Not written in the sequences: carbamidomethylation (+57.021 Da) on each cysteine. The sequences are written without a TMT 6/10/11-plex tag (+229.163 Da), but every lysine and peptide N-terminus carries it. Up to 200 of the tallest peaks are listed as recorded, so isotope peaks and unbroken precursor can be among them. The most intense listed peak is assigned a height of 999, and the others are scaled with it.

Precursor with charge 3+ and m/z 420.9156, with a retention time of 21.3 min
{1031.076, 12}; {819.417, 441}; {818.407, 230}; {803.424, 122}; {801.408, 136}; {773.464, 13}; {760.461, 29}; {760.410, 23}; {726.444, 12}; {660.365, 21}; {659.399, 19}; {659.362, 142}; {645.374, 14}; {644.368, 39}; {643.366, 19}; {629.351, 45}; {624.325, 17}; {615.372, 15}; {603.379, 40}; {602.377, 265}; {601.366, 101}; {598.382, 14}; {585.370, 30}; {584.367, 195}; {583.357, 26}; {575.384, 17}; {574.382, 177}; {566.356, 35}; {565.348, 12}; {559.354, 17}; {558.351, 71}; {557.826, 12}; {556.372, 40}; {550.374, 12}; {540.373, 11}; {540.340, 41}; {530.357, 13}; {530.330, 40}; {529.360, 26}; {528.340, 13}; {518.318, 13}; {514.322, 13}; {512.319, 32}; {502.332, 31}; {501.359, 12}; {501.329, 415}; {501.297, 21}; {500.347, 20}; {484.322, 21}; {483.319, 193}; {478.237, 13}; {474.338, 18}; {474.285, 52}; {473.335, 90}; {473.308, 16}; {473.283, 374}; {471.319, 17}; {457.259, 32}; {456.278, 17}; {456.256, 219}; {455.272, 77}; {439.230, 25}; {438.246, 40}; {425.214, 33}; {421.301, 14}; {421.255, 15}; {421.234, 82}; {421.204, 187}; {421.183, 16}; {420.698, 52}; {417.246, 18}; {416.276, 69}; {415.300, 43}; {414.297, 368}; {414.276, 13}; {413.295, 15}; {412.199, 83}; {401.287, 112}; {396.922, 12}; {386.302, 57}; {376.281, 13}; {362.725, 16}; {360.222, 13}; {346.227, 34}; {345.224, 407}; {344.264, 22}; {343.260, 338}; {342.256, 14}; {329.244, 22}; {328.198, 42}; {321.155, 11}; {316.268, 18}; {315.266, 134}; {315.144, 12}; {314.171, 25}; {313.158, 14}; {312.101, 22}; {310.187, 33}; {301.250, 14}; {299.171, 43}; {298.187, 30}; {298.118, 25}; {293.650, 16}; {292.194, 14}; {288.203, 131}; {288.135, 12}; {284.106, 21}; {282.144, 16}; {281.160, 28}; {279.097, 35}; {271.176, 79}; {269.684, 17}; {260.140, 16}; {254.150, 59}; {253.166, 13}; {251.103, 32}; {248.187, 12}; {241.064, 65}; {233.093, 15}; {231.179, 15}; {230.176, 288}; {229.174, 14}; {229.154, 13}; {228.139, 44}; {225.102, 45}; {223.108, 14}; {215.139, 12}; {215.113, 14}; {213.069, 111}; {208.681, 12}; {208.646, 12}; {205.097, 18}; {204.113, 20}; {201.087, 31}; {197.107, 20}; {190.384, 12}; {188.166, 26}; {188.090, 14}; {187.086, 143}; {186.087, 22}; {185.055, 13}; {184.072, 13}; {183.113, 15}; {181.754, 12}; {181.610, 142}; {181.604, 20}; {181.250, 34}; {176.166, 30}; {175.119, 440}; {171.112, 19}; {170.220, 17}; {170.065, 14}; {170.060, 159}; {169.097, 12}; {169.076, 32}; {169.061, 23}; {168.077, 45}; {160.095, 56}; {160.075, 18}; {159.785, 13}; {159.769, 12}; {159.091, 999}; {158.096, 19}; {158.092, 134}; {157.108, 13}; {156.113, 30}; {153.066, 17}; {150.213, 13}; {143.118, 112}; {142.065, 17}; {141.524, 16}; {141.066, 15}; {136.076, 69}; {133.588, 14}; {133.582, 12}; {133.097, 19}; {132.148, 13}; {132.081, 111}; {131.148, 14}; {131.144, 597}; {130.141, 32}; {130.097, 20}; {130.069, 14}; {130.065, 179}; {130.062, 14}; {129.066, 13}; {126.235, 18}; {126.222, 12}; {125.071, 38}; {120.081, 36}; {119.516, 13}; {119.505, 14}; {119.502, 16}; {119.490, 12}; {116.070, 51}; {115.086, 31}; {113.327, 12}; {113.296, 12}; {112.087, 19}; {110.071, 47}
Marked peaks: 112.087 [immonium R-17] | 130.141 [tag reporter] | 131.144 [tag reporter] | 131.148 [tag reporter] | 132.148 [tag reporter 13C] | 143.118 [GI-28 internal] | 157.108 [y1-18] | 158.092 [y1-17] | 159.091 [immonium W] | 171.112 [GI internal] | 175.119 [y1] | 186.087 [QG internal] | 260.140 [TW-28 internal] | 271.176 [y2-17] | 288.135 [TW internal] | 288.203 [y2] | 299.171 [QGI internal] | 315.144 [WQ internal] | 328.198 [y3-17] | 345.224 [y3] | 346.227 [y3 13C] | 455.272 [y4-18] | 456.256 [y4-17] | 456.278 [y4-18 13C] | 457.259 [y4-17 13C] | 473.283 [y4] | 474.285 [y4 13C] | 602.377 [b4] | 603.379 [b4 13C] | 659.362 [y5] | 660.365 [y5 13C] | 760.410 [y6]
ID: LASTWQGIR (almost certain, 99%)
Chemical formula: C54[13C]4H94N15[15N]O15 | Precursor mass error: +4.8 ppm | Backbone bonds with an ion: 6 of 8 | Precursor neutral mass: 1259.725 Da

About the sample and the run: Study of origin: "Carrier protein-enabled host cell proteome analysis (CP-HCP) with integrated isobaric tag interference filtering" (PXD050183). The analysed material came from Escherichia coli. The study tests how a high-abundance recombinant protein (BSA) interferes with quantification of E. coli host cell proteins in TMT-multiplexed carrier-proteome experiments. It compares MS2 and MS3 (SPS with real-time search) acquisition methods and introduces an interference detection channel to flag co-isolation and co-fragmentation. Conditions of this sample: strain: DH5-alpha; material: cell lysate digest; medium: LB broth. The sample was digested using trypsin. Acquisition: HCD on Orbitrap Fusion.